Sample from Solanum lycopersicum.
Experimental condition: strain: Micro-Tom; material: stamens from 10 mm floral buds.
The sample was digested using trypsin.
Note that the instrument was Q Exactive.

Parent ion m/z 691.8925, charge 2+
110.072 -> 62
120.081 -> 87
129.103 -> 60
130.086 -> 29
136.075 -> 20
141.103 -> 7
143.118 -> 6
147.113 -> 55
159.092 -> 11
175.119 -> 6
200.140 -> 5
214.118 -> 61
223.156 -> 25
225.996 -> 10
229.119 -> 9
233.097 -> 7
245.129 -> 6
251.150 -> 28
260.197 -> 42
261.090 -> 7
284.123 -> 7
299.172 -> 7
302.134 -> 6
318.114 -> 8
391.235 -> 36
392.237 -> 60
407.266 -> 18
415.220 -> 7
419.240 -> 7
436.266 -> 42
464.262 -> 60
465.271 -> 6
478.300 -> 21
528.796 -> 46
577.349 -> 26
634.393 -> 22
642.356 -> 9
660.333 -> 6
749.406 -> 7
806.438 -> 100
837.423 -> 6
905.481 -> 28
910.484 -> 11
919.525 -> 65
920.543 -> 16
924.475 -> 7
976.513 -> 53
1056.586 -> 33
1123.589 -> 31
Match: VNLHIGDGVAFLK - 99%
Formula: C64H103N17O17
Calculated monoisotopic mass: 1381.7718 Da
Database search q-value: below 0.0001
Order not fixed by the main ion series: G6-D7, G8-V9
Annotation:
110.072 -> 62 [Imm-H]
120.081 -> 87 [Imm-F]
129.103 -> 60 [y1-H2O]
130.086 -> 29 [y1-NH3]
136.075 -> 20 [unassigned]
141.103 -> 7 [unassigned]
143.118 -> 6 [unassigned]
147.113 -> 55 [y1]
159.092 -> 11 [unassigned]
175.119 -> 6 [unassigned]
200.140 -> 5 [unassigned]
214.118 -> 61 [b2]
223.156 -> 25 [int LH-CO]
225.996 -> 10 [unassigned]
229.119 -> 9 [unassigned]
233.097 -> 7 [unassigned]
245.129 -> 6 [unassigned]
251.150 -> 28 [int LH]
260.197 -> 42 [y2]
261.090 -> 7 [unassigned]
284.123 -> 7 [unassigned]
299.172 -> 7 [unassigned]
302.134 -> 6 [unassigned]
318.114 -> 8 [unassigned]
391.235 -> 36 [unassigned]
392.237 -> 60 [unassigned]
407.266 -> 18 [y3]
415.220 -> 7 [unassigned]
419.240 -> 7 [unassigned]
436.266 -> 42 [a4]
464.262 -> 60 [b4]
465.271 -> 6 [unassigned]
478.300 -> 21 [y4]
528.796 -> 46 [y10^2]
577.349 -> 26 [b5]
634.393 -> 22 [y6]
642.356 -> 9 [y12^2]
660.333 -> 6 [unassigned]
749.406 -> 7 [unassigned]
806.438 -> 100 [y8]
837.423 -> 6 [unassigned]
905.481 -> 28 [b9]
910.484 -> 11 [unassigned]
919.525 -> 65 [y9]
920.543 -> 16 [unassigned]
924.475 -> 7 [unassigned]
976.513 -> 53 [b10]
1056.586 -> 33 [y10]
1123.589 -> 31 [b11]